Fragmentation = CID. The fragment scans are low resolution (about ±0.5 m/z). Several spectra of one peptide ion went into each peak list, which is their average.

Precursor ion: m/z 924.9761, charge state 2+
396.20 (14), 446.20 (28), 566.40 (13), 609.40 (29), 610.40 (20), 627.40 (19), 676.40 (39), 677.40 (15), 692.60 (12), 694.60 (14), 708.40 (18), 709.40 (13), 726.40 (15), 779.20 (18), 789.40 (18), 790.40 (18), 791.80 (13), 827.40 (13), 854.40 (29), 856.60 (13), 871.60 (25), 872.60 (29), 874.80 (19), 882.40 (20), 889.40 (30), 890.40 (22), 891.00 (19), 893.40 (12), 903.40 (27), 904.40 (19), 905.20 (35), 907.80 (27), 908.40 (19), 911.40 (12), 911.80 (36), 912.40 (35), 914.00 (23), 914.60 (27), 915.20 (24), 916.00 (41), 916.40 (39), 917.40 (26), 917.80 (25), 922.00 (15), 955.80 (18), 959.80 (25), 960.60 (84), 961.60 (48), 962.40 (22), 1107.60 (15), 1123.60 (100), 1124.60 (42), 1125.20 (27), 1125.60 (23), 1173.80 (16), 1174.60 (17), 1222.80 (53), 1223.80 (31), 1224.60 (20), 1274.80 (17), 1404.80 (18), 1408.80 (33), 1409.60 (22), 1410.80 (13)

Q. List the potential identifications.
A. AGVNVSVVYGNLTEEAAR, 99%

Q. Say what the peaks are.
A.
446.20 → y4
676.40 → y6
789.40 → y7
903.40 → y8
960.60 → y9
1123.60 → y10
1222.80 → y11
1408.80 → y13
627.40 → b7
726.40 → b8
1173.80 → b12
1274.80 → b13
609.40 → b7-18
708.40 → b8-18
871.60 → b9-18
872.60 → b9-17
889.40 → b9 or y17^2+
916.00 → p-18^2+
677.40 → y6 13C
904.40 → y8 13C
961.60 → y9 13C
1124.60 → y10 13C
1223.80 → y11 13C

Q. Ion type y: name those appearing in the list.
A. y4, y6, y7, y8, y9, y10, y11 and y13.

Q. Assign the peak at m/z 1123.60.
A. m/z 1123.60: y10, the last 10 residues (YGNLTEEAAR), charge 1+.